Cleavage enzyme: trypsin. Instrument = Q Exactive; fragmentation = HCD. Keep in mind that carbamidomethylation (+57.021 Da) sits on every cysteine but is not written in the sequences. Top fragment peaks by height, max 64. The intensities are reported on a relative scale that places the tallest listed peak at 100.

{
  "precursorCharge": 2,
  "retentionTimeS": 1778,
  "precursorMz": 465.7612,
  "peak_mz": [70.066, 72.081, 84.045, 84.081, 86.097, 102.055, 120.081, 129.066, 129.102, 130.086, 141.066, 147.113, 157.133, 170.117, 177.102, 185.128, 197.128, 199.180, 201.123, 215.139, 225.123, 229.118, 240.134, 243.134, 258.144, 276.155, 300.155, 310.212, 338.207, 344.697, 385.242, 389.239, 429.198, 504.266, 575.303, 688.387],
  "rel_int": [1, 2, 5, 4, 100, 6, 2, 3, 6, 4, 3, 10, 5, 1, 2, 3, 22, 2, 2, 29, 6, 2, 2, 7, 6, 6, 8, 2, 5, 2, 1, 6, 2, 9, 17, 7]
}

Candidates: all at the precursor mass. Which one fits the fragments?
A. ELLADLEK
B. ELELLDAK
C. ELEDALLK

Answer: A
Compare the matched b and y ions: 8 for A, 4 for B and 4 for C.

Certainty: 0.99
Ions assigned: {"84.045": "imm. E-H2O", "84.081": "imm. K-NH3", "86.097": "imm. L/I", "102.055": "a1", "129.102": "y1-H2O", "130.086": "y1-NH3", "147.113": "y1", "157.133": "int(LA-CO)", "185.128": "int(LA)", "201.123": "int(DL-CO)", "215.139": "a2", "225.123": "b2-H2O", "229.118": "int(DL)", "243.134": "b2", "258.144": "y2-H2O", "276.155": "y2", "300.155": "int(LAD)", "338.207": "b3-H2O", "344.697": "y6^2+", "389.239": "y3", "429.198": "int(ADLE)", "504.266": "y4", "575.303": "y5", "688.387": "y6"}